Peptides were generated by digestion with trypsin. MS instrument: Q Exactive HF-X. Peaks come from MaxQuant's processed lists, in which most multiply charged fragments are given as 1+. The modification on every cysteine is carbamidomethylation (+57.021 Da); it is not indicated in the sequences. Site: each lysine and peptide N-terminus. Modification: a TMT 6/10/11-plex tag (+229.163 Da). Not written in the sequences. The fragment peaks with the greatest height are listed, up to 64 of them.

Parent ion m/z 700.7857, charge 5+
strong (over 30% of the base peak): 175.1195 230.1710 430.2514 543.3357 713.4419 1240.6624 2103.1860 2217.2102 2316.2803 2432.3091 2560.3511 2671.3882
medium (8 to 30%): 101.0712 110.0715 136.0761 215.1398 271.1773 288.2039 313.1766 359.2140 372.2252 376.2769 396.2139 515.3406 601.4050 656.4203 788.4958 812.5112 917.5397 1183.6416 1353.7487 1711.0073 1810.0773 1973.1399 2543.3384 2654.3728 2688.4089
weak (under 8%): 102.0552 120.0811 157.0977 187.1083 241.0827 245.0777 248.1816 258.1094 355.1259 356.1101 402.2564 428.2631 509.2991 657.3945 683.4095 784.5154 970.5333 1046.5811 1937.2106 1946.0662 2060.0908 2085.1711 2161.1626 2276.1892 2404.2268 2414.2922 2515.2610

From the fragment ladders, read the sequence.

The 5+ precursor at m/z 700.7857 corresponds to a neutral mass of 3498.892 Da.

y series (read from the C-terminus; start 19.018, water plus a proton):
y1 175.1195: +156.1017 = R
y(n) 788.4958: +613.3763 = an unassigned stretch
y(n) 917.5397: +129.0439 = E
y(n) 1046.5811: +129.0414 = E
y(n) 1183.6416: +137.0605 = H
y(n) 1240.6624: +57.0208 = G
y(n) 1353.7487: +113.0863 = L/I
y(n) 1711.0073: +357.2586 = K(+229.16)
y(n) 1810.0773: +99.0700 = V
y(n) 1973.1399: +163.0626 = Y
y(n) 2217.2102: +244.0703 = a gap, perhaps D + E, or M(+15.99) + P
y(n) 2316.2803: +99.0701 = V
y(n) 2560.3511: +244.0708 = a gap, perhaps D + E, or M(+15.99) + P
y(n) 2688.4089: +128.0578 = Q
Final y -> MH+: 811.49 = an unassigned stretch

The b ions, taken from the N-terminus, build up from a proton (1.007):
b1 359.2140: +358.2067 = E with the terminal +229.16
b2 430.2514: +71.0374 = A
b3 543.3357: +113.0843 = L/I
b4 656.4203: +113.0846 = L/I
b5 713.4419: +57.0216 = G
b6 812.5112: +99.0693 = V

What the steps support is EALLGVQ{244.0708}V{244.0703}YVKLGHEE{613.3763}R; they leave the rest open. Leu and Ile weigh the same, so both are written L.

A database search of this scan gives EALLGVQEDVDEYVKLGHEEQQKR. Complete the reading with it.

Gap 244.0708 -> ED (244.070)
Gap 244.0703 -> DE (244.070)
Gap 613.3763 -> QQK[TMT6plex] (613.375)
The peptide's calculated mass is 3498.893 Da.

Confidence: confident, 99%
Peak assignments:
175.12,y1 +R
788.50,y4 +QQK
917.54,y5 +E
1046.58,y6 +E
1183.64,y7 +H
1240.66,y8 +G
1353.75,y9 +L
1711.01,y10 +K
1810.08,y11 +V
1973.14,y12 +Y
2217.21,y14 +DE
2316.28,y15 +V
2560.35,y17 +ED
2688.41,y18 +Q
359.21,b1 +E
430.25,b2 +A
543.34,b3 +L
656.42,b4 +L
713.44,b5 +G
812.51,b6 +V
2085.17,y13-17
2414.29,y16-17
2543.34,y17-17
2671.39,y18-17
402.26,a2
515.34,a3
784.52,a6
157.10,int GV
245.08,int ED
258.11,int QE
101.07,imm Q
102.06,imm E
110.07,imm H
136.08,imm Y
230.17,tag ion